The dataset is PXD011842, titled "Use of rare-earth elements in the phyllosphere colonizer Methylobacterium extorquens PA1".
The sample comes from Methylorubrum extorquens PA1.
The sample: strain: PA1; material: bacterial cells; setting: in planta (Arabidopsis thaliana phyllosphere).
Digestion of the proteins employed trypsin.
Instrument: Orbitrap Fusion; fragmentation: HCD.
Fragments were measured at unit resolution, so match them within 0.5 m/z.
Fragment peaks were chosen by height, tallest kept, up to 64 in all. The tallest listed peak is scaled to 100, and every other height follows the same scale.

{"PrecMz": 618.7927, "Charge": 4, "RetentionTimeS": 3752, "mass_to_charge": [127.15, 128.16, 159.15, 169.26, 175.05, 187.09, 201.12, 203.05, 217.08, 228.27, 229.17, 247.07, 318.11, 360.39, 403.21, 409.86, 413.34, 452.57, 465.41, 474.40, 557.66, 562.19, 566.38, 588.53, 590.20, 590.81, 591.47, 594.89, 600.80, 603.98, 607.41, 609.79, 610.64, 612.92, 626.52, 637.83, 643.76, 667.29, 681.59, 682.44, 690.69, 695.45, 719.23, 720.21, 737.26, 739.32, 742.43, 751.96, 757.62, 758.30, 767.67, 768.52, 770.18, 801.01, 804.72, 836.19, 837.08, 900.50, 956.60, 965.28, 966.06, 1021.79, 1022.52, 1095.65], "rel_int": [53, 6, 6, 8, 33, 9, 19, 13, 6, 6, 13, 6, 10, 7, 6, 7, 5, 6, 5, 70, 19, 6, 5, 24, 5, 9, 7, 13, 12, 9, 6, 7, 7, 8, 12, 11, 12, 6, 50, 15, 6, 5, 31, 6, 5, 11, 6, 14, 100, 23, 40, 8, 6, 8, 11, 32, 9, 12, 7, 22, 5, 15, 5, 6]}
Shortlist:
* AMDILEEHGSVDLDEREATWR - high, 99%
Modified residues: none
Mass error: +1.2 ppm
Cleavages seen: 12 of 20
What each peak is: 159.15 imm. W, 175.05 y1 or a2, 203.05 b2, 318.11 b3, 403.21 a4, 409.86 y6 2+, 474.40 y7 2+, 557.66 y14 3+, 588.53 y9 2+, 600.80 y15 3+, 643.76 y16 3+, 681.59 y17 3+, 695.45 y11 2+, 719.23 y18 3+, 739.32 y12 2+, 757.62 y19 3+, 767.67 y13 2+, 836.19 y14 2+, 900.50 y15 2+, 965.28 y16 2+, 1021.79 y17 2+